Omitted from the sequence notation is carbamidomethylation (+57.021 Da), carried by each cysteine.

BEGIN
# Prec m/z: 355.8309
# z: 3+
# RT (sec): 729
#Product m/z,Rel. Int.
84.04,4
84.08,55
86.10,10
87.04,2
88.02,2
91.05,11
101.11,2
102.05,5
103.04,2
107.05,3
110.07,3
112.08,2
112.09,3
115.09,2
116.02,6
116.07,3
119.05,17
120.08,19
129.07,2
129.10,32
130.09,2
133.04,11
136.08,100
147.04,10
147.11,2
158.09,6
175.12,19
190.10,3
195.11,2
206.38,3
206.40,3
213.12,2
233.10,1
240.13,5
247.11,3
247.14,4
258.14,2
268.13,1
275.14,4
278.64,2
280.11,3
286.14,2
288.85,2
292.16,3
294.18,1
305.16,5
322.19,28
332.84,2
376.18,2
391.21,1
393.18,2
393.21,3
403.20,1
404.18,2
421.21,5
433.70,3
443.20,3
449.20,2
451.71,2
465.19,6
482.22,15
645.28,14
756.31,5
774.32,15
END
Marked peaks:
175.12	y1
322.19	y2
482.22	y3
645.28	y4
774.32	y5
451.71	y6^2
292.16	b2
421.21	b3
158.09	y1-17
305.16	y2-17
465.19	y3-17
233.10	y3-17^2
756.31	y5-18
443.20	y6-17^2
275.14	b2-17
403.20	b3-18
404.18	b3-17
393.21	a3
240.13	internal-KE-18
258.14	internal-KE
84.04	E-18 immonium
84.08	K-17 immonium
101.11	K immonium
102.05	E immonium
112.09	R-17 immonium
120.08	F immonium
133.04	C(cam) immonium
136.08	Y immonium
Interpretation: YKEYCFR, probability 0.99
Elemental formula: C49H68N12O13S
Theoretical neutral mass: 1064.4750 Da
Precursor mass error: -3.8 ppm
Share of listed intensity explained: 69%
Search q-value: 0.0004
Protein: Titin (Ttn, A2ASS6)
Location: 30597-30603

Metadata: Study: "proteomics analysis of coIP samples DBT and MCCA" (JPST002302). Origin (species): Mus musculus. Recorded for this sample: treatment: anti-DBT antibody pull-down. Proteolysis: trypsin. MS/MS on Q Exactive, fragmentation by HCD.